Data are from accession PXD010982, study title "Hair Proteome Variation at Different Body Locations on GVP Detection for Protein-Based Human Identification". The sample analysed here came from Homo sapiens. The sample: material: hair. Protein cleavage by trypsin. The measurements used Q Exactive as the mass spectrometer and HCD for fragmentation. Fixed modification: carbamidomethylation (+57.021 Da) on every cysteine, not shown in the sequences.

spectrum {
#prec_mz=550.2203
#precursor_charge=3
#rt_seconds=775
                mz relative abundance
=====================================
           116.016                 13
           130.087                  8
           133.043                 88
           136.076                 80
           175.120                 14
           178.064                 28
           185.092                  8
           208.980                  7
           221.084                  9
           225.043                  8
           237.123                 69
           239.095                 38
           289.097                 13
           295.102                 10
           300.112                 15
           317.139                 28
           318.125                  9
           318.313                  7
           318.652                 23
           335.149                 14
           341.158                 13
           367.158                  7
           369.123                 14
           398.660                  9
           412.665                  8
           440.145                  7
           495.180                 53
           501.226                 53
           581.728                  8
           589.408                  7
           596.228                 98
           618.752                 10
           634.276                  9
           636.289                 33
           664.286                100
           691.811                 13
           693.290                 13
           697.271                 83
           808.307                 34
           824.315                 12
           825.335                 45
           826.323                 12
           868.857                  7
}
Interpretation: CRPSYCQTTCCR [confident]
Elemental formula: C62H101N23O22S4 | Precursor mass error: +1.0 ppm | Explained intensity: 69% | Backbone bonds with an ion: 9 of 11 | Taxon: Homo sapiens | Termini: one end was not made by the enzyme
Annotated peaks: a_1 at 133.043, immonium Y at 136.076, y_1 at 175.120, internal PS at 185.092, internal CQ at 289.097, b_2-NH3 at 300.112, b_2 at 317.139, y_2-NH3 at 318.125, y_2 at 335.149, b_6++ at 412.665, y_3 at 495.180, b_4 at 501.226, y_4 at 596.228, a_5 at 636.289, b_5 at 664.286, y_5 at 697.271, y_6-NH3 at 808.307, b_6 at 824.315, y_6 at 825.335